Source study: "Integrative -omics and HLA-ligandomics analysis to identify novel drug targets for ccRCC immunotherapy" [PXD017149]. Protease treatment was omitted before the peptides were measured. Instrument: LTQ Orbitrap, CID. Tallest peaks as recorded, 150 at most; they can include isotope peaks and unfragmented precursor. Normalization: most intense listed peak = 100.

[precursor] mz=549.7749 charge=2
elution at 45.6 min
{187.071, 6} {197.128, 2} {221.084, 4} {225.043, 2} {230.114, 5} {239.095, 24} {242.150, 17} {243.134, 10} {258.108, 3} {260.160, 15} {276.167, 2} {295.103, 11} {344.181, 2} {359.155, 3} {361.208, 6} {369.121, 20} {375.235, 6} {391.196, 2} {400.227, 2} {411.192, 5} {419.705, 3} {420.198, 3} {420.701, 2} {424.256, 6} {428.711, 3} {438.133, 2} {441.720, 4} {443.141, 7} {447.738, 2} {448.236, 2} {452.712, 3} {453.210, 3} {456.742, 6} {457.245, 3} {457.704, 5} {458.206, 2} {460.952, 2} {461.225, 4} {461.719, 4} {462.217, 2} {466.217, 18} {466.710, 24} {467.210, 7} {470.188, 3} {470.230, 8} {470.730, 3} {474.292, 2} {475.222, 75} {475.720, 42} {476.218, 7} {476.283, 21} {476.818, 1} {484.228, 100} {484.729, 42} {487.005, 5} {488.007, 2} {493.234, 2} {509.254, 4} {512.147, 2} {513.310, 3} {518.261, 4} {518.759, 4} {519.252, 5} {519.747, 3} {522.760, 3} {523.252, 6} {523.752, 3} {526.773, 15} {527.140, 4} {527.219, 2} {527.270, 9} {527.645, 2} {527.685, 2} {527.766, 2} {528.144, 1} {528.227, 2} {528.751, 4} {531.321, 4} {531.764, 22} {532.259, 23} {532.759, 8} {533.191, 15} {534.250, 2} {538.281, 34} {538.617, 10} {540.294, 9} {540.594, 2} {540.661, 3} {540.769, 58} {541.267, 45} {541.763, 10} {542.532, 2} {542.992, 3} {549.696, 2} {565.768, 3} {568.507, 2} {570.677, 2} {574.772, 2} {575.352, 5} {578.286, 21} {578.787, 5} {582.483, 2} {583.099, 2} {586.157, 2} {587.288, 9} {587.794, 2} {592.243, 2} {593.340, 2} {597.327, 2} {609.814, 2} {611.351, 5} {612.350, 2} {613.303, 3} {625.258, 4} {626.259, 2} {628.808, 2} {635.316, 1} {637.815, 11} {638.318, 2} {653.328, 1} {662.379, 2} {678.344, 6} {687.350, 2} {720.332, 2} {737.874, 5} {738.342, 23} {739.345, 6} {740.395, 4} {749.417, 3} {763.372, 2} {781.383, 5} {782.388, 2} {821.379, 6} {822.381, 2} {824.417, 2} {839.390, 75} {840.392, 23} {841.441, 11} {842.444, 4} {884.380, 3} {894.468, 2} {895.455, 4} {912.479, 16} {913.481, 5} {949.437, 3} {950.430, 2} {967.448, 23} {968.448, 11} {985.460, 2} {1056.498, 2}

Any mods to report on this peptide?
None to report.

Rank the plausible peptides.
GEATEHLTQL
ID confidence: confident
Other contenders: none found

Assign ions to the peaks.
187.071 → b2
230.114 → a3
242.150 → y2-H2O
243.134 → y2-NH3
258.108 → b3
260.160 → y2
344.181 → y3-NH3
359.155 → b4
361.208 → y3
411.192 → b8-H2O^2+
420.198 → b8^2+
420.701 → b8^2+ iso1
447.738 → y8-H2O^2+
448.236 → y8-H2O^2+ iso1
456.742 → y8^2+
457.245 → y8^2+ iso1
470.188 → b5-H2O
474.292 → y4
475.222 → b9-H2O^2+
475.720 → b9-H2O^2+ iso1
476.218 → b9-H2O^2+ iso2
484.228 → b9^2+
484.729 → b9^2+ iso1
540.769 → p-H2O^2+
541.267 → p-H2O^2+ iso1
593.340 → y5-H2O
611.351 → y5
612.350 → y5 iso1
625.258 → b6
626.259 → b6 iso1
720.332 → b7-H2O
738.342 → b7
739.345 → b7 iso1
740.395 → y6
821.379 → b8-H2O
822.381 → b8-H2O iso1
824.417 → y7-NH3
839.390 → b8
840.392 → b8 iso1
841.441 → y7
842.444 → y7 iso1
894.468 → y8-H2O
895.455 → y8-NH3
912.479 → y8
913.481 → y8 iso1
949.437 → b9-H2O
967.448 → b9
968.448 → b9 iso1